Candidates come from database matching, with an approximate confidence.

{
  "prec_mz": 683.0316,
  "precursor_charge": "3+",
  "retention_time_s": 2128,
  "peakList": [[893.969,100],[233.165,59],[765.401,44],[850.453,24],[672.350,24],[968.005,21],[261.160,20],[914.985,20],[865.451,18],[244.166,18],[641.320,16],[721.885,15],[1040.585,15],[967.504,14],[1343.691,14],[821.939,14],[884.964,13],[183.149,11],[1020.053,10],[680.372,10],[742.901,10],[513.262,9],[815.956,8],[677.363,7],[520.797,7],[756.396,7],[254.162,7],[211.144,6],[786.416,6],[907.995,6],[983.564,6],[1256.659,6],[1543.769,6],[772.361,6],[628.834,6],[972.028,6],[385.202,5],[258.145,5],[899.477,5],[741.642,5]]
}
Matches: {"LFSGLSVSSEGPSQRLGTPK": "99%"}
Calculated mass: 2046.0746 Da | Precursor mass error: -0.8 ppm | Explained intensity: 72% | Bond coverage: 11 of 19 | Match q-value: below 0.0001 | Observed mass: 2046.073 Da
Annotation: {"233.165": "a2", "244.166": "y2", "258.145": "int(SGL)", "261.160": "b2", "520.797": "y10 2+", "628.834": "y12 2+", "672.350": "y13 2+", "677.363": "precursor-NH3 3+", "721.885": "y14 2+", "756.396": "y15-H2O 2+", "765.401": "y15 2+", "821.939": "y16 2+", "850.453": "y17 2+", "884.964": "y18-H2O 2+", "893.969": "y18 2+", "967.504": "y19 2+", "968.005": "y19 2+ 13C", "983.564": "y9", "1040.585": "y10", "1256.659": "y12", "1343.691": "y13"}

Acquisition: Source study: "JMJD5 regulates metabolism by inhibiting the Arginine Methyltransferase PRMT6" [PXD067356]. The study covers Homo sapiens and Mus musculus. Experimental condition: genotype: JMJD5 wild type. For digestion, trypsin was used. Setup: Orbitrap Fusion Lumos, HCD.